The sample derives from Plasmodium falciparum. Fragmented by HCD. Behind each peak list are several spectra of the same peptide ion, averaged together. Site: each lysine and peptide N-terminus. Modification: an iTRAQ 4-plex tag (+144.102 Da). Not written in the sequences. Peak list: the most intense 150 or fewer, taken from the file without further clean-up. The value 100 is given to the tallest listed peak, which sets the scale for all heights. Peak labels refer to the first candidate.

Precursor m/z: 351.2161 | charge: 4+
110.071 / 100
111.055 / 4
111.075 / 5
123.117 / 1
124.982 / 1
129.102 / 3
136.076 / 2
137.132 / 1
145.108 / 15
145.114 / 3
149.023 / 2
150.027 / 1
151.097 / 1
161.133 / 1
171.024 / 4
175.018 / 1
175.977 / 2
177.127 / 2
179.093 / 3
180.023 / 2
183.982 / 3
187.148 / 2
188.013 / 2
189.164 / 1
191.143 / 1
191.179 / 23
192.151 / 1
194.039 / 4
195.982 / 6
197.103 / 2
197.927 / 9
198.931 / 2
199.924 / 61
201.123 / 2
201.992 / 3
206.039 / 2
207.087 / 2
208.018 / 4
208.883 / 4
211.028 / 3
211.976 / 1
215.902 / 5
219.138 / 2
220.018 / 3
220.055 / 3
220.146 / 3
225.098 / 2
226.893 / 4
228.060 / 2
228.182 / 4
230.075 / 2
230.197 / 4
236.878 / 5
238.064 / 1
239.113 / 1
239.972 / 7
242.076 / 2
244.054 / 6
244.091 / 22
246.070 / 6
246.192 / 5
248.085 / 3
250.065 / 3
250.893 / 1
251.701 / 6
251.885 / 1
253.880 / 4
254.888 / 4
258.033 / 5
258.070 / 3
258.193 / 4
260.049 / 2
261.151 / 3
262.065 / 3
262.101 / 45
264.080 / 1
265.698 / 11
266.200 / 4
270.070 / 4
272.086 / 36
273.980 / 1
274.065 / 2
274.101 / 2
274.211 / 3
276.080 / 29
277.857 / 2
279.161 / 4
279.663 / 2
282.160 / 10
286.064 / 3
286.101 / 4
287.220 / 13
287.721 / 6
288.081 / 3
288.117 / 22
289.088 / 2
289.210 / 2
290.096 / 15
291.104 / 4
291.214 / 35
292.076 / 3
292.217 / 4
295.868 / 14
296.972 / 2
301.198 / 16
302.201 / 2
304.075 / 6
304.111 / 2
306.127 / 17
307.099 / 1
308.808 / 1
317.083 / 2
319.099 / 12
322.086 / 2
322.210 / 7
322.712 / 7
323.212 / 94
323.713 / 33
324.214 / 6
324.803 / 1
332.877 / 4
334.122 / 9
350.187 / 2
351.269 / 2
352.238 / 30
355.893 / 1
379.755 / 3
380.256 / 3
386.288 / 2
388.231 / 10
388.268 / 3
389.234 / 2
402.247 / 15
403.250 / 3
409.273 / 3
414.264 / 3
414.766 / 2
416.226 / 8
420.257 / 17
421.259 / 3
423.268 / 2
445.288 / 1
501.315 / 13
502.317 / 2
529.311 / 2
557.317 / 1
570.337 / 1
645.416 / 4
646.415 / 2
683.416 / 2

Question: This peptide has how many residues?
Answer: It has 8 residues.

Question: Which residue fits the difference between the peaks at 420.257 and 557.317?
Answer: Peak-to-peak difference 137.060; matches histidine (H), residue mass 137.059.

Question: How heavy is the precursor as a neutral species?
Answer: From (m/z − 1.00728) × 4 we get 1400.835 Da.

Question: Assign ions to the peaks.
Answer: y1 = 291.214, y2 = 420.257, y3 = 557.317, y3(2+) = 279.161, b1 = 258.193, b2(2+) = 265.698, b3 = 645.416, b3(2+) = 323.212, b4(2+) = 379.755, b5(2+) = 423.268, y2-H2O = 402.247, b5-H2O(2+) = 414.264, a1 = 230.197, internal KDL = 501.315, H immonium = 110.071, cleaved tag = 145.108, H immonium+i = 111.075, b2(2+)+i = 266.200, y3(2+)+i = 279.663, y1+i = 292.217, b3(2+)+i = 323.713, b3(2+)+2i = 324.214, b4(2+)+i = 380.256, y2-H2O+i = 403.250, b5-H2O(2+)+i = 414.766, y2+i = 421.259, internal KDL+i = 502.317, b3+i = 646.415

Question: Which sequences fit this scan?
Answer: IKDLSHEK
Posterior probability: 99%

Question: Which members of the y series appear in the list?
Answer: y1, y2 and y3.

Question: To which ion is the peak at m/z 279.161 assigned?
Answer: That peak, m/z 279.161, is y3(2+): the last 3 residues (HEK), charge 2+.

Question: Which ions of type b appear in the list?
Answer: b1, b2, b3, b4 and b5.